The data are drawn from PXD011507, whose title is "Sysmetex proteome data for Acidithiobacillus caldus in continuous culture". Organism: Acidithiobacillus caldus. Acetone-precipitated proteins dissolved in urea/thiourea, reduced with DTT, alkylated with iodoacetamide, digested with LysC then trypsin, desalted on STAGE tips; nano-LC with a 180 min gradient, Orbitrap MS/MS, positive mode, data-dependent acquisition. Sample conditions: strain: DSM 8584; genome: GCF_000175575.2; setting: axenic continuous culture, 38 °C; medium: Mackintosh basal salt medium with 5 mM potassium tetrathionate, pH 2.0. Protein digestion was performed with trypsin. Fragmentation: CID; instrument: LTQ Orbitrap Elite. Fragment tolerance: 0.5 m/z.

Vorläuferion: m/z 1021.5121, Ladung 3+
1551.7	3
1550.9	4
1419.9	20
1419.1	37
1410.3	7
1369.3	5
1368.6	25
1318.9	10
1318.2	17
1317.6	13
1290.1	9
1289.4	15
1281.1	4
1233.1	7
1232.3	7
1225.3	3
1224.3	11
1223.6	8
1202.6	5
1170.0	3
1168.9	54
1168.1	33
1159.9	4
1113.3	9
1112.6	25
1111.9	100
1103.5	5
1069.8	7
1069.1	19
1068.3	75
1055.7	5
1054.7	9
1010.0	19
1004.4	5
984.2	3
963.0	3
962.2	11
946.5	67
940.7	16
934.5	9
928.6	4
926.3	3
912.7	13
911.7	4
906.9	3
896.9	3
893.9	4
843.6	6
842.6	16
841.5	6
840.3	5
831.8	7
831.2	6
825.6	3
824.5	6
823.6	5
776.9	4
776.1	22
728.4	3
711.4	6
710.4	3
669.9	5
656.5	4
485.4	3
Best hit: LITTGNQLSPDMIQPDHFPDWGPNIQK
Chance of being right: 0.99
PTMs: none; Cleavages seen: 15 of 26; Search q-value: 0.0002; Observed mass: 3061.514 Da
Interpreted peaks:
m/z 656.5: y6
m/z 842.6: y7
m/z 1054.7: y9
m/z 669.9: y11++
m/z 1550.9: y13
m/z 776.1: y13++
m/z 962.2: y16++
m/z 1068.3: y18++
m/z 1111.9: y19++
m/z 1168.1: y20++
m/z 1232.3: y21++
m/z 1289.4: y22++
m/z 1317.6: y23++
m/z 1368.6: y24++
m/z 912.7: y24+++
m/z 1419.1: y25++
m/z 946.5: y25+++
m/z 728.4: b7
m/z 841.5: b8
m/z 928.6: b9
m/z 1281.1: b23++
m/z 485.4: y4-NH3
m/z 710.4: b7-H2O
m/z 711.4: b7-NH3
m/z 1112.6: a11
m/z 843.6: y7 iso1
m/z 1055.7: y9 iso1
m/z 1551.7: y13 iso1